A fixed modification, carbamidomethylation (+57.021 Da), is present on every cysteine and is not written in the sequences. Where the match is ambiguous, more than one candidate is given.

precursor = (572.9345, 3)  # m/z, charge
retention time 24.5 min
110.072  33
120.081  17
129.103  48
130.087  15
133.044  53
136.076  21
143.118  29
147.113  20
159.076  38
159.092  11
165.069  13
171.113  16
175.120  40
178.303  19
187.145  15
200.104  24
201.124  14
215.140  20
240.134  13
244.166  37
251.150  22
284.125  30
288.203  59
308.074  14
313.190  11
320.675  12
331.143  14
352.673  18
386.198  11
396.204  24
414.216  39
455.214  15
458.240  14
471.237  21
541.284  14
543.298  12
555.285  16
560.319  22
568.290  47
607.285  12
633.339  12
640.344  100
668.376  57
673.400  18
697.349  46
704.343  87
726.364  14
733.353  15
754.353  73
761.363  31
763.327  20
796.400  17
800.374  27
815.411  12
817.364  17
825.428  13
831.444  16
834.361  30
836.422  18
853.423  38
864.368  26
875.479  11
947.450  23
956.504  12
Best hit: GHLYPGEVCPGM(ox)DIR (98%)
Modified residues: oxidation on M12
Theoretical neutral mass: 1715.7760 Da
Share of listed intensity explained: 45%
Backbone bonds with an ion: 8 of 14
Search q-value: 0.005
Observed mass: 1715.782 Da
Termini: one end was not made by the enzyme
Residues whose order the peaks leave open: G1-Y4, G6-E7, G11-D13
Interpreted peaks: 640.34 [y6-CH4SO]; 704.34 [y6]; 754.35 [b7]; 288.20 [y2]; 133.04 [Imm-C(cam)]; 568.29 [b5]; 175.12 [y1]; 414.22 [internal HLY]; 853.42 [b8]; 110.07 [Imm-H]; 284.13 [internal PGE]; 800.37 [y7-CH4SO]; 864.37 [y7]; 136.08 [Imm-Y]; 471.24 [b4]; 352.67 [y6++]; 825.43 [a8]; 320.68 [y6-CH4SO++]; 607.29 [y5]

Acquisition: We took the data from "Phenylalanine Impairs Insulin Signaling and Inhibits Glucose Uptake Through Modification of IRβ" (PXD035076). Derived from Homo sapiens. Sample conditions: strain: HepG2; material: cells; genotype: ectopic expression of FLAG-tagged insulin receptor; extract: anti-FLAG immunoprecipitation of insulin receptor, on-bead trypsin digest. Enzyme: trypsin. The instrument in this experiment was Orbitrap Fusion Lumos; ions were fragmented by HCD.